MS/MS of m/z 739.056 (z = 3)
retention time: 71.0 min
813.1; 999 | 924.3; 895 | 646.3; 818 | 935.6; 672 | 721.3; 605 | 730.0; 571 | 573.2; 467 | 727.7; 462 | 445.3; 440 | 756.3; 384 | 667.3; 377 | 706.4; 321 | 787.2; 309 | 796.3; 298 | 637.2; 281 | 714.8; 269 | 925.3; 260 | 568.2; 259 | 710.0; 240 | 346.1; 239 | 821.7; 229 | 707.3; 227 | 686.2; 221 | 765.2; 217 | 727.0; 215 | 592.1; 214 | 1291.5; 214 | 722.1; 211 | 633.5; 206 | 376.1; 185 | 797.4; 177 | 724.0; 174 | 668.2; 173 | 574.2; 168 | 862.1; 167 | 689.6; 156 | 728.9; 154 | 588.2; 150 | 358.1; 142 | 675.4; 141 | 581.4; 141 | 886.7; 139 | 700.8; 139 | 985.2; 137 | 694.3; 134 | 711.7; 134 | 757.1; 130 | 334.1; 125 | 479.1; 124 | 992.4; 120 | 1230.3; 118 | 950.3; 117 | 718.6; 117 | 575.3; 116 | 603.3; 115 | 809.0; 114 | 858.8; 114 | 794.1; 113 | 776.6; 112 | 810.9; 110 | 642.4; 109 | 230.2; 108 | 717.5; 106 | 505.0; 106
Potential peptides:
- (tmt)-QPLVEQPEDYTLQVNGR - secure
Calculated mass: 2214.1484 Da
Share of listed intensity explained: 55%
Backbone bonds with an ion: 12 of 16
Protein: Phosphatidylinositol 4,5-bisphosphate 3-kinase catalytic subunit delta isoform (PIK3CD, O00329)
Location: 230-246
Precursor neutral mass: 2214.146 Da
Assignments: 346.1 (y3) | 445.3 (y4) | 573.2 (y5) | 686.2 (y6) | 787.2 (y7) | 950.3 (y8) | 1291.5 (y11) | 646.3 (y11++) | 358.1 (b1) | 568.2 (b3) | 667.3 (b4) | 796.3 (b5) | 924.3 (b6) | 633.5 (b9++) | 714.8 (b10++) | 765.2 (b11++) | 821.7 (b12++) | 935.6 (b14++) | 992.4 (b15++) | 756.3 (b11-H2O++) | 813.1 (b12-H2O++) | 574.2 (y5 iso1) | 668.2 (b4 iso1) | 797.4 (b5 iso1) | 925.3 (b6 iso1)

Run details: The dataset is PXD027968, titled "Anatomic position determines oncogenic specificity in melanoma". Source organism: Homo sapiens. Proteins were subjected to digestion with trypsin. MS2 spectra: CID, acquired on Orbitrap Fusion Lumos. MS2 resolution: low (0.5 m/z tolerance).